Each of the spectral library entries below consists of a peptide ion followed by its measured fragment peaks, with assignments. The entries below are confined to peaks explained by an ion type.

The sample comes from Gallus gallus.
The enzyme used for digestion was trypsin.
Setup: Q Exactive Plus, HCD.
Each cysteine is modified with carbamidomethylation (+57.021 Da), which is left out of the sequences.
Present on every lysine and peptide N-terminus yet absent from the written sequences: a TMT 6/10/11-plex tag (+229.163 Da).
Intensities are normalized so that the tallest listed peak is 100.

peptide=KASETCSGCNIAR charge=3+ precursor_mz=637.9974
112.0873 12 immonium R-NH3
133.0429 13 immonium C(cam)
158.0932 11 y1-NH3
175.1189 81 y1
229.1300 11 y2-NH3
230.1699 53 cleaved tag
294.2181 19 b1++
329.7362 19 b2++
373.2523 14 b3++
437.7740 33 b4++
488.2945 21 b5++
568.3187 20 b6++
611.8288 13 b7++
631.9933 27 precursor-H2O+++
640.3393 21 b8++
690.3315 15 y6
720.3524 29 b9++
777.3710 100 y7
833.9128 13 b11++
869.4213 20 b12++
937.3909 28 y8
1038.4371 18 y9
1325.5409 30 y12
Confidence in the match: confident, 99%